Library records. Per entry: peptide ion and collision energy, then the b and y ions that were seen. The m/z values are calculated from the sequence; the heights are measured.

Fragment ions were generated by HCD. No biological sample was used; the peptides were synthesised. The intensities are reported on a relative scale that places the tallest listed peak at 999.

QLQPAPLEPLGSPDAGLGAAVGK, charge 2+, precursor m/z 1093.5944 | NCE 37
147.113[93] "y1"
204.134[430] "y2"
242.150[755] "b2"
303.203[325] "y3"
370.208[929] "b3"
374.240[302] "y4"
445.277[151] "y5"
467.261[70] "b4"
502.298[511] "y6"
538.298[93] "b5"
615.382[128] "y7"
655.359[105] "y15²⁺"
672.404[325] "y8"
743.441[581] "y9"
824.949[81] "y18²⁺"
858.468[70] "y10"
860.467[58] "y19²⁺"
877.478[46] "b8"
955.521[953] "y11"
1042.553[163] "y12"
1099.574[349] "y13"
1212.658[81] "y14"
1309.711[999] "y15"
1438.754[105] "y16"
1648.891[267] "y18"
1816.980[81] "y20"

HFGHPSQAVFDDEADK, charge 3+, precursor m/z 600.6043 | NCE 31
147.113[210] "y1"
167.092[40] "y3²⁺"
240.111[70] "b4²⁺"
262.140[260] "y2"
285.135[330] "b2"
288.638[30] "b5²⁺"
332.154[290] "b6²⁺"
333.177[210] "y3"
342.156[250] "b3"
396.183[519] "b7²⁺"
420.175[30] "y7²⁺"
431.701[999] "b8²⁺"
462.219[210] "y4"
469.709[20] "y8²⁺"
479.215[879] "b4"
481.236[260] "b9²⁺"
554.770[40] "b10²⁺"
576.268[20] "b5"
577.246[270] "y5"
612.283[60] "b11²⁺"
661.299[190] "y12²⁺"
663.300[80] "b6"
669.797[100] "b12²⁺"
692.273[330] "y6"
729.828[20] "y13²⁺"
734.318[70] "b13²⁺"
758.339[30] "y14²⁺"
791.358[50] "b7"
831.873[100] "y15²⁺"
839.342[899] "y7"
862.395[170] "b8"
938.410[420] "y8"
961.464[110] "b9"
1009.447[370] "y9"
1137.506[90] "y10"
1224.538[100] "y11"
1321.591[80] "y12"

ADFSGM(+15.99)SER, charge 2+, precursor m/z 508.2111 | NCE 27
175.119[50] "y1"
187.071[260] "b2"
298.129[10] "y5²⁺"
304.162[20] "y2"
334.140[120] "b3"
341.645[40] "y6²⁺"
391.194[110] "y3"
415.179[739] "y7²⁺"
421.172[60] "b4"
472.693[40] "y8²⁺"
478.193[20] "b5"
538.229[80] "y4"
595.250[769] "y5"
682.282[999] "y6"
829.351[410] "y7"
944.378[70] "y8"

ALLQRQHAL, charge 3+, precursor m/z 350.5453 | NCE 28
132.102[130] "y1"
185.128[140] "b2"
203.139[180] "y2"
340.198[60] "y3"
376.712[370] "y6²⁺"
424.248[200] "b7²⁺"
433.254[999] "y7²⁺"
489.796[240] "y8²⁺"
624.358[150] "y5"
710.431[20] "b6"
752.416[280] "y6"
865.500[50] "y7"

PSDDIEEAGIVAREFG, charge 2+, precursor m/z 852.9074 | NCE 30
185.092[240] "b2"
223.108[40] "y2"
300.119[240] "b3"
415.146[999] "b4"
508.251[90] "y4"
528.230[270] "b5"
579.289[220] "y5"
657.273[180] "b6"
678.357[300] "y6"
741.857[100] "b14²⁺"
786.315[130] "b7"
791.441[90] "y7"
815.391[50] "b15²⁺"
848.462[639] "y8"
857.352[100] "b8"
914.374[70] "b9"
919.500[559] "y9"
1027.458[50] "b10"
1048.542[480] "y10"
1177.585[759] "y11"
1290.669[170] "y12"
1405.696[70] "y13"
1520.723[140] "y14"
1607.755[150] "y15"

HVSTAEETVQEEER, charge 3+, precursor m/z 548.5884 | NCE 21
175.119[50] "y1"
237.135[20] "b2"
304.162[60] "y2"
313.151[30] "b6²⁺"
345.656[160] "y5²⁺"
377.672[90] "b7²⁺"
395.190[140] "y6²⁺"
425.214[10] "b4"
428.196[280] "b8²⁺"
433.204[120] "y3"
445.714[90] "y7²⁺"
477.730[100] "b9²⁺"
496.251[110] "b5"
510.236[30] "y8²⁺"
541.759[20] "b10²⁺"
562.247[360] "y4"
606.281[40] "b11²⁺"
625.294[170] "b6"
690.305[999] "y5"
754.337[250] "b7"
789.374[190] "y6"
855.384[270] "b8"
890.421[110] "y7"
954.453[90] "b9"
1019.464[20] "y8"

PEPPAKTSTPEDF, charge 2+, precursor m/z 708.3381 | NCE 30
166.086[50] "y1"
227.103[300] "b2"
281.113[80] "y2"
324.155[20] "b3"
455.237[90] "b9²⁺"
507.209[160] "y4"
546.764[70] "y10²⁺"
568.285[10] "b11²⁺"
595.290[999] "y11²⁺"
608.256[20] "y5"
625.799[20] "b12²⁺"
909.468[100] "b9"
995.468[20] "y9"
1092.521[100] "y10"
1135.563[20] "b11"
1189.573[260] "y11"

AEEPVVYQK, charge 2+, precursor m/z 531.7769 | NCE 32
147.113[70] "y1"
201.087[999] "b2"
275.171[110] "y2"
318.689[10] "y5²⁺"
330.130[110] "b3"
367.216[330] "y6²⁺"
438.235[420] "y3"
537.303[280] "y4"
636.372[100] "y5"
733.424[759] "y6"
862.467[170] "y7"

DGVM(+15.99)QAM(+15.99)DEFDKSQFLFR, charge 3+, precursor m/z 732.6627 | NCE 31
173.056[180] "b2"
175.119[320] "y1"
272.124[699] "b3"
322.187[210] "y2"
419.159[260] "b4"
435.271[210] "y3"
463.266[150] "y7²⁺"
520.780[140] "y8²⁺"
547.218[40] "b5"
582.340[340] "y4"
594.314[170] "y9²⁺"
658.835[280] "y10²⁺"
710.398[240] "y5"
716.349[360] "y11²⁺"
789.867[649] "y12²⁺"
797.430[789] "y6"
825.385[999] "y13²⁺"
889.414[539] "y14²⁺"
925.525[370] "y7"
962.932[749] "y15²⁺"
1040.552[290] "y8"
1187.621[220] "y9"
1316.663[50] "y10"
1431.690[50] "y11"

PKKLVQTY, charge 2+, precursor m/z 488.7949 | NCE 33
182.081[999] "y1"
226.155[333] "b2"
283.129[782] "y2"
347.734[130] "b6²⁺"
398.258[275] "b7²⁺"
467.334[217] "b4"
566.402[246] "b5"
694.461[261] "b6"
751.435[290] "y6"
795.509[101] "b7"
879.530[290] "y7"

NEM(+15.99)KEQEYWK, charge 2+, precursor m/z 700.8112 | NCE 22
147.113[413] "y1"
244.093[172] "b2"
333.192[482] "y2"
391.128[207] "b3"
496.255[344] "y3"
519.223[103] "b4"
534.719[69] "b8²⁺"
579.268[999] "y8²⁺"
625.298[138] "y4"
627.758[103] "b9²⁺"
643.790[310] "y9²⁺"
648.266[172] "b5"
753.357[241] "y5"
776.324[103] "b6"
882.399[413] "y6"
905.367[207] "b7"
1010.494[241] "y7"
1068.430[310] "b8"
1157.530[172] "y8"
1254.510[241] "b9"